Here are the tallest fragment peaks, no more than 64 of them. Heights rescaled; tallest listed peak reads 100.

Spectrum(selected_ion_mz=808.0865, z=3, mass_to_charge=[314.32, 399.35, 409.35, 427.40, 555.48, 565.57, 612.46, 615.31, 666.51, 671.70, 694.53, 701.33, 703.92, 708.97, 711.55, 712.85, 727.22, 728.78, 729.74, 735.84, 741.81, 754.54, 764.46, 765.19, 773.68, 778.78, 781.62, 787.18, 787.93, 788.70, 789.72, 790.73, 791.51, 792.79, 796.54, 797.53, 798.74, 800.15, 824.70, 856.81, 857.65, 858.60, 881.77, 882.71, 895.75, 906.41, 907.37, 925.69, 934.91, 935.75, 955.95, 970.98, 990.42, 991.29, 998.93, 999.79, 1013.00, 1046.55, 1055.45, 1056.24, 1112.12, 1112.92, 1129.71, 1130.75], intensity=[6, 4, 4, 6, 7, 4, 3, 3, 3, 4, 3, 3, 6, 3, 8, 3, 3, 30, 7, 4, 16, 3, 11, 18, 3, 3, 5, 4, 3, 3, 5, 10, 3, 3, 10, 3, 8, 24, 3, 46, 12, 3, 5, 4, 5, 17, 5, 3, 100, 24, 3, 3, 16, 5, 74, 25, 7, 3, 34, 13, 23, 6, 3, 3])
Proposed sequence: AELLQGVLAADLVGFHTYDYAR
Confidence: confident
Modified residues: none | Molecular formula: C111H168N28O33 | Monoisotopic mass: 2421.2329 Da | Mass error: +2.0 ppm | Matched intensity: 59% | Backbone bonds with an ion: 10 of 21 | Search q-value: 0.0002 | Source protein: alpha,alpha-trehalose-phosphate synthase (UDP-forming) (TPS2, D8T2E5) | Location: 305-326 | Neutral mass: 2421.238 Da | Residues whose order the peaks leave open: A1-E2, D11-V13, G14-R22
Labelled peaks: b3 314.32, b4 427.40, b5 555.48, b6 612.46, b7-17 694.53, b7 711.55, y12^2 728.78, y20^3 741.81, y13^2 764.46, a8 796.54, y14^2 800.15, b8 824.70, y15^2 856.81, b9 895.75, y16^2 906.41, y17^2 934.91, y18^2 998.93, y19^2 1055.45, y9 1129.71, y9 iso1 1130.75

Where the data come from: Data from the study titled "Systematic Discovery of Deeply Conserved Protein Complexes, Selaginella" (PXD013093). Organism of origin: Selaginella moellendorffii. Conditions of this sample: run type: fraction series; material: green tissue; extract: native protein extract, size exclusion chromatography; fraction: SEC fraction 05. Proteolysis was carried out with trypsin. For these measurements the instrument was Orbitrap Fusion Lumos. Fragment tolerance: 0.5 m/z.